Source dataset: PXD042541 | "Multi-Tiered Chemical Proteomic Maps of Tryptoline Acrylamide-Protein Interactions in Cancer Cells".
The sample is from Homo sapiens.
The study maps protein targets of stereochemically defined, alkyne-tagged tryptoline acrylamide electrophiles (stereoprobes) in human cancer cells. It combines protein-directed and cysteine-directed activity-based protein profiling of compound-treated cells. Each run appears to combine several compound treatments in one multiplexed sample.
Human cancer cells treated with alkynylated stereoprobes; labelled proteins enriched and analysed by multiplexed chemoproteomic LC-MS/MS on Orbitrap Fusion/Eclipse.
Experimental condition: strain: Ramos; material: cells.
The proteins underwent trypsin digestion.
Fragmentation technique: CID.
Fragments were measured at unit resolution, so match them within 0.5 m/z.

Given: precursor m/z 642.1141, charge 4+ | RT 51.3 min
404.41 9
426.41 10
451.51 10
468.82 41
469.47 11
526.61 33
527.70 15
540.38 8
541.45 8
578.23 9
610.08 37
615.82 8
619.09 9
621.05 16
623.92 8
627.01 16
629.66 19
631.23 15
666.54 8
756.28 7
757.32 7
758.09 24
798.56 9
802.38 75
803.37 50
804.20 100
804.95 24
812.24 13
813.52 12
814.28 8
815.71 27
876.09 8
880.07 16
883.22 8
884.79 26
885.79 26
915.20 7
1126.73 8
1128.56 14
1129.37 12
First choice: [TMTpro]-K[TMTpro]GMETIMDDEVTK[TMTpro]R
Posterior probability: 90%
Runners-up: nothing close
PTMs: a TMTpro tag on the N-terminus, a TMTpro tag on K1 and a TMTpro tag on K13 | Molecular formula: C91[13C]21H192N22[15N]6O34S2 | Monoisotopic mass: 2564.4124 Da | Error: +5.8 ppm | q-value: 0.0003 | Source protein: Glycerol-3-phosphate acyltransferase 4 (GPAT4, Q86UL3) | Species: Homo sapiens | Measured neutral mass: 2564.427 Da
Fragment matches:
m/z 404.41: y4^2
m/z 468.82: y5^2
m/z 526.61: y6^2
m/z 756.28: y10^2
m/z 915.20: y13^2
m/z 578.23: b5^2
m/z 758.09: b8^2
m/z 815.71: b9^2
m/z 880.07: b10^2